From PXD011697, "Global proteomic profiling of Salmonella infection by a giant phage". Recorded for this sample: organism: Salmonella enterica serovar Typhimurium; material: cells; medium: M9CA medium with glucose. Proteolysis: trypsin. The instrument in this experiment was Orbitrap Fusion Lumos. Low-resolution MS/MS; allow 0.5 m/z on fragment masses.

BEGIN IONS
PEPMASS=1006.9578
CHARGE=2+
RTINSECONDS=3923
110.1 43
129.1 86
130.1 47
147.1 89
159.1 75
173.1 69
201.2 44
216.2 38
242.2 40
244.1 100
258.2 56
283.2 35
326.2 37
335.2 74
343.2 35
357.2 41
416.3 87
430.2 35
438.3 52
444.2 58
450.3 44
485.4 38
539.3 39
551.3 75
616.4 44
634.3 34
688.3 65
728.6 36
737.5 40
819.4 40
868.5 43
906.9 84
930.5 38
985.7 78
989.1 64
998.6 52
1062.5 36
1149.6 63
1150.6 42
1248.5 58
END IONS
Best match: TVGWIAHWNEMHTDGMK (prob. 0.80); TVGWIAHWNEMHSEGMK (prob. 0.20)
Another sequence also explains some of the peaks.
Fragment ions for the first candidate:
- 110.1: H immonium
- 129.1: y1-H2O
- 147.1: y1
- 159.1: W immonium
- 173.1: a2
- 201.2: b2
- 258.2: b3
- 335.2: y3
- 416.3: a4
- 444.2: b4
- 450.3: y4
- 539.3: b5-H2O
- 551.3: y5
- 688.3: y6
- 737.5: a7
- 819.4: y7
- 906.9: y15^2+
- 1062.5: y9
- 1248.5: y10